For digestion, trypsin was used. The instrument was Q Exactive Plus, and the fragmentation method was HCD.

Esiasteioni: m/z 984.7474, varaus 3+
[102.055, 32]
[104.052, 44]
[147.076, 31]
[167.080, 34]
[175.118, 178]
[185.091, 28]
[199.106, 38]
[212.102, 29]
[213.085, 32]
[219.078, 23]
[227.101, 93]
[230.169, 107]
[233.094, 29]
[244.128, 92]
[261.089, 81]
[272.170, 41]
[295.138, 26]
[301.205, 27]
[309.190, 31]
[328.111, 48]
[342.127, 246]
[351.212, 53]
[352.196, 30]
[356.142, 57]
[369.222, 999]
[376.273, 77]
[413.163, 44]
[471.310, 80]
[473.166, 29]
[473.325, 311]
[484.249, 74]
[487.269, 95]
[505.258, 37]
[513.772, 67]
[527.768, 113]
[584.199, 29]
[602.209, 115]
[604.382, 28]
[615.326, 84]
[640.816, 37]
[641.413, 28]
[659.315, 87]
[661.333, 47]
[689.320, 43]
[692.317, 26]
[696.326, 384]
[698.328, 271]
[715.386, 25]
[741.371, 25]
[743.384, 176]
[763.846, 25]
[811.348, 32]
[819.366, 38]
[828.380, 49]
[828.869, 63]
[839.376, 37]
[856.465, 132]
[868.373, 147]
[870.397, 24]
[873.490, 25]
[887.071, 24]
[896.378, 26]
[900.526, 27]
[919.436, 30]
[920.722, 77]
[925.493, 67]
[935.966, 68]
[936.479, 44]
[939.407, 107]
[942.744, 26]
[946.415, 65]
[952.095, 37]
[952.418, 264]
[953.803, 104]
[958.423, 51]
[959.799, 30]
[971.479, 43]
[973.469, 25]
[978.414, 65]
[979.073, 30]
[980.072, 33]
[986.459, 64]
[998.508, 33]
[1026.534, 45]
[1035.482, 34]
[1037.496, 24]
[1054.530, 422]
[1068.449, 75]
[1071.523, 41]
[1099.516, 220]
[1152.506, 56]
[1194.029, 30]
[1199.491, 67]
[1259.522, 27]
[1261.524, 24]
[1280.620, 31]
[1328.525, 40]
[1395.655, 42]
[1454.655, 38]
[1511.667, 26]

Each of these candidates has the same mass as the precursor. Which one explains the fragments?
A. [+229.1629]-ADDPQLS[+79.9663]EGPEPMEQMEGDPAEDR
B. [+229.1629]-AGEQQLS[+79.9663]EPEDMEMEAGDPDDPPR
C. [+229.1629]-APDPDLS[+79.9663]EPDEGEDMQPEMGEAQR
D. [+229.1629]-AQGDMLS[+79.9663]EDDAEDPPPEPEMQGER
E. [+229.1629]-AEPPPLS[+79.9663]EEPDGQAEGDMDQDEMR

The peptide is [+229.1629]-AGEQQLS[+79.9663]EPEDMEMEAGDPDDPPR (B).

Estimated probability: 0.90
Labelled peaks: 369.22 [y3] | 1054.53 [b8-H3PO4] | 696.33 [y6] | 342.13 [PED internal] | 175.12 [y1] | 743.38 [b5] | 868.37 [y8] | 856.47 [b6] | 602.21 [PEDME internal] | 230.17 [whole tag] | 939.41 [y9] | 487.27 [b3] | 227.10 [EP internal] | 615.33 [b4] | 261.09 [ME internal] | 1068.45 [y10] | 484.25 [y4] | 1199.49 [y11] | 925.49 [b7-H3PO4] | 356.14 [EPE internal] | 1152.51 [b8] | 351.21 [y3-H2O] | 328.11 [DPD internal] | 104.05 [Imm-M] | 1395.66 [b11-H3PO4] | 272.17 [y2] | 1328.53 [y12] | 199.11 [EP-CO internal] | 213.09 [DP internal] | 102.06 [Imm-E] | 811.35 [y7] | 1280.62 [b10-H3PO4] | 352.20 [y3-NH3] | 233.09 [ME-CO internal] | 473.17 [PEDM internal] | 185.09 [DP-CO internal] | 301.21 [b1] | 715.39 [a5]